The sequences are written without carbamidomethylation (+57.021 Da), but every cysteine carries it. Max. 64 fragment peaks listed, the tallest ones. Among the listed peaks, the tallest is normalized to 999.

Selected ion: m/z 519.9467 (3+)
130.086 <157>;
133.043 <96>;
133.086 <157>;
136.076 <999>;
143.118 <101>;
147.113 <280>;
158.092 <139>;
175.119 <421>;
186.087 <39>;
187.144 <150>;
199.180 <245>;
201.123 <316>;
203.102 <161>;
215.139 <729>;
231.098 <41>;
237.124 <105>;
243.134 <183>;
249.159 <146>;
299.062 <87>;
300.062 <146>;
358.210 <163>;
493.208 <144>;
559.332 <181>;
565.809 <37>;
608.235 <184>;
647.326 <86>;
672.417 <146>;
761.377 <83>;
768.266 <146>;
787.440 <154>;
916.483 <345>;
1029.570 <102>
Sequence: LENATLEDLGQARK
Confidence: almost certain
Other candidates: nothing close
Elemental formula: C65H112N20O24; Error: +1.6 ppm; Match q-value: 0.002; Precursor neutral mass: 1556.818 Da
Peak assignments: 215.139 a2, 916.483 y8, 147.113 y1, 243.134 b2, 559.332 y5, 130.086 y1-NH3, 787.440 y7, 672.417 y6, 1029.570 y9, 565.809 y10++

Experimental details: Proteolytic enzyme: trypsin. Spectrometer: Q Exactive.